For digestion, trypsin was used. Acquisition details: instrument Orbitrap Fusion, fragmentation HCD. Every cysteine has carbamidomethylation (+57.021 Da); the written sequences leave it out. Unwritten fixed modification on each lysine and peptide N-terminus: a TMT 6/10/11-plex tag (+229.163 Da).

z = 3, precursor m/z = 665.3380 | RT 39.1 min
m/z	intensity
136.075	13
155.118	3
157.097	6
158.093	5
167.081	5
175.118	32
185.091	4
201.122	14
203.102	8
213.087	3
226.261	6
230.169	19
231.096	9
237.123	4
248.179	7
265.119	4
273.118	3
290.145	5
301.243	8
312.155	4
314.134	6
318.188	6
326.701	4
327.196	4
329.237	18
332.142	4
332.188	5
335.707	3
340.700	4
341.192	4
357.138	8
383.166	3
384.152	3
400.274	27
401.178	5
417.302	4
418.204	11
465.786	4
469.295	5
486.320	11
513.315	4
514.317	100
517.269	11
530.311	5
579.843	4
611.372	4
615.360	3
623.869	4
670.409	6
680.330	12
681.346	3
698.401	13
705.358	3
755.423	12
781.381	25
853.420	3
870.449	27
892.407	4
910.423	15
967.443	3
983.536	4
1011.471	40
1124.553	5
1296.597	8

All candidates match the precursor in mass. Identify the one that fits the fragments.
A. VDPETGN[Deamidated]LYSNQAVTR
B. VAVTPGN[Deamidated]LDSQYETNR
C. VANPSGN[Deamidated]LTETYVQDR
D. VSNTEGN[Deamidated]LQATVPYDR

C; VANPSGN[Deamidated]LTETYVQDR.

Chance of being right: 99%
Labelled peaks: 136.075 -> Imm-Y | 157.097 -> internal PS-CO | 158.093 -> y1-NH3 | 167.081 -> internal PS-H2O | 175.118 -> y1 | 185.091 -> internal PS | 203.102 -> internal TE-CO | 213.087 -> internal TE-H2O | 230.169 -> tag ion | 231.096 -> internal TE | 237.123 -> internal TY-CO | 265.119 -> internal TY | 273.118 -> y2-NH3 | 290.145 -> y2 | 301.243 -> a1 | 314.134 -> internal TET-H2O | 329.237 -> b1 | 332.142 -> internal TET | 357.138 -> internal PSGN[Deamidated] | 400.274 -> b2 | 401.178 -> y3-NH3 | 418.204 -> y3 | 486.320 -> a3 | 514.317 -> b3 | 517.269 -> y4 | 611.372 -> b4 | 670.409 -> a5 | 680.330 -> y5 | 698.401 -> b5 | 755.423 -> b6 | 781.381 -> y6 | 853.420 -> b7-NH3 | 870.449 -> b7 | 892.407 -> y7-H2O | 910.423 -> y7 | 983.536 -> b8 | 1011.471 -> y8 | 1124.553 -> y9 | 1296.597 -> y11